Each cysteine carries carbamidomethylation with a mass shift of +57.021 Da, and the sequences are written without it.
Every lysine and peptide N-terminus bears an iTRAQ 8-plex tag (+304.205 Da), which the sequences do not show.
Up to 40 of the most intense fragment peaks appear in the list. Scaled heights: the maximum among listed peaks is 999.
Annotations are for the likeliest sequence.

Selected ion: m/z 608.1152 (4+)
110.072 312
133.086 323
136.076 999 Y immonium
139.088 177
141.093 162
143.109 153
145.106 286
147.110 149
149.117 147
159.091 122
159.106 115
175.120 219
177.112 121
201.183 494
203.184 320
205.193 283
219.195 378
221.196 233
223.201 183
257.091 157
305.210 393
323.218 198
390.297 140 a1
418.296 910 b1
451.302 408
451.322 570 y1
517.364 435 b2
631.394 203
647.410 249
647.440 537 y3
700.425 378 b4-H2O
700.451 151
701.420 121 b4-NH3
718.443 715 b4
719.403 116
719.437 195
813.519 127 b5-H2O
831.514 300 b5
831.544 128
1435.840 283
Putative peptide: LVNSLYPDGSKPVK
Match confidence: 90%
Not ruled out: -
Formula: C90[13C]21H185N26[15N]3O30 | Mass error: -5.8 ppm | Bond coverage: 6 of 13 | Protein match: Transgelin (TAGLN, A0ABI8ADB1) | Position in protein: 94-107 | Protein's organism: Felis catus | Order taken from the database: N3-S4, Y6-K11, P12-V13

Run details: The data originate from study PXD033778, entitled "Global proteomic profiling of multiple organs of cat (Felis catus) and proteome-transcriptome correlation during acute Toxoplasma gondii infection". The sample was obtained from Felis catus. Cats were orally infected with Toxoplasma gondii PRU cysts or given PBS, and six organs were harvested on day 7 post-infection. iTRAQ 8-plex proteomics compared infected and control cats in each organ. Proteins were digested with trypsin. The experiment used TripleTOF 5600 as its mass spectrometer.